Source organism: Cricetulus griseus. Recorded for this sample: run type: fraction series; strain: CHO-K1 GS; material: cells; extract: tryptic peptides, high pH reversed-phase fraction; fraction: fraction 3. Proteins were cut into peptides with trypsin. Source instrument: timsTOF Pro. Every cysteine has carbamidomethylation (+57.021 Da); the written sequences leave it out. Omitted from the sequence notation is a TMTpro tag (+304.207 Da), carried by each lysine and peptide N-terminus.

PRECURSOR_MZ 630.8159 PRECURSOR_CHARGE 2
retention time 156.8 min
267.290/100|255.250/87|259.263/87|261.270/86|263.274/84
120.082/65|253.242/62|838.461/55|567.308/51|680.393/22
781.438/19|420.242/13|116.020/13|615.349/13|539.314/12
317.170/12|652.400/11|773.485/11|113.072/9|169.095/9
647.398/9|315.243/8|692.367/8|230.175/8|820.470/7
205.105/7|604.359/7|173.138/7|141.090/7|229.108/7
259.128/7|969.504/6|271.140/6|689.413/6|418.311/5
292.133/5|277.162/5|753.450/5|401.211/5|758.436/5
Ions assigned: imm. F 120.082, y2 292.133, b1 420.242, a2 539.314, b2 567.308, a3 652.400, b3 680.393, a4 753.450, b4 781.438, b5 838.461, b6 969.504
First choice: DFLTGMCL (near certain, 99%)
Modifications: only the fixed ones
Formula: C49[13C]7H90N10[15N]2O16S2
Calculated mass: 1259.6215 Da
Error: -3.3 ppm
Bond coverage: 6 of 7
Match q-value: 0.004
Precursor neutral mass: 1259.617 Da
Order not fixed by the main ion series: C7-L8